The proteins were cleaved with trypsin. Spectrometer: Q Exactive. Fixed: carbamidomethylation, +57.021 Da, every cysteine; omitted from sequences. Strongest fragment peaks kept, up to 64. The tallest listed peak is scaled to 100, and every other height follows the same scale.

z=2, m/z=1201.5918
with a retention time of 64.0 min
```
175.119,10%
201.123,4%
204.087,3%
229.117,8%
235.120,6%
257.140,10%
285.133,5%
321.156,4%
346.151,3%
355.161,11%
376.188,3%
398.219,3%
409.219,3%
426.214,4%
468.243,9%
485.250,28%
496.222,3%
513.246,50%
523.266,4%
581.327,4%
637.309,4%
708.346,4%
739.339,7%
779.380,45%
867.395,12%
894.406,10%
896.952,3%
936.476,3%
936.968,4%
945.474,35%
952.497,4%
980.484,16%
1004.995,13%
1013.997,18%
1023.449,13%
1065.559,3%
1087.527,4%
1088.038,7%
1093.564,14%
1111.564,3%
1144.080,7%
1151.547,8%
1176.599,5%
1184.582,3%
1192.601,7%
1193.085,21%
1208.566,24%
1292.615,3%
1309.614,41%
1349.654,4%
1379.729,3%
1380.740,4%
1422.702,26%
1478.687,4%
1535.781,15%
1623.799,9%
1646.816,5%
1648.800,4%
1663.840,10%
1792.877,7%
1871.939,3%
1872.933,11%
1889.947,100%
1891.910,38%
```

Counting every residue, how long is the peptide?
Its length is 21 residues.

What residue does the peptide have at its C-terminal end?
That is arginine (R).

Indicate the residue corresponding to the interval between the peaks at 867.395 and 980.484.
The separation is 113.089, consistent with leucine or isoleucine (L/I) at residue mass 113.084.

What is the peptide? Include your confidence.
DLFHPEQLITGKEDAANNYAR - 0.99

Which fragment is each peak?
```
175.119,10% y1
201.123,4% a2
204.087,3% none
229.117,8% b2
235.120,6% int(HP)
257.140,10% int(FH-28)
285.133,5% int(FH)
321.156,4% none
346.151,3% none
355.161,11% int(PEQ)
376.188,3% b3
398.219,3% int(LFH)
409.219,3% y3
426.214,4% none
468.243,9% int(PEQL)
485.250,28% a4
496.222,3% none
513.246,50% b4
523.266,4% y4
581.327,4% int(PEQLI)
637.309,4% y5
708.346,4% y6
739.339,7% b6
779.380,45% y7
867.395,12% b7
894.406,10% y8
896.952,3% y16^2
936.476,3% y17-18^2
936.968,4% y17-17^2
945.474,35% y17^2
952.497,4% none
980.484,16% b8
1004.995,13% y18-18^2
1013.997,18% y18^2
1023.449,13% y9
1065.559,3% none
1087.527,4% y19^2
1088.038,7% none
1093.564,14% b9
1111.564,3% none
1144.080,7% y20^2
1151.547,8% y10
1176.599,5% b10-18
1184.582,3% none
1192.601,7% precursor-18^2
1193.085,21% precursor-17^2
1208.566,24% y11
1292.615,3% none
1309.614,41% y12
1349.654,4% none
1379.729,3% b12
1380.740,4% b12+i
1422.702,26% y13
1478.687,4% none
1535.781,15% y14
1623.799,9% b14
1646.816,5% y15-17
1648.800,4% none
1663.840,10% y15
1792.877,7% y16
1871.939,3% y17-18
1872.933,11% y17-17
1889.947,100% y17
1891.910,38% none
```

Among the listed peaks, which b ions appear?
b2, b3, b4, b6, b7, b8, b9, b12 and b14.

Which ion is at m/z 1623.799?
The ion at m/z 1623.799 is b14, corresponding to the first 14 residues (DLFHPEQLITGKED), charge 1+.

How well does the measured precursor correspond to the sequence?
Calculated m/z 1201.5904 implies an error of +1.2 ppm.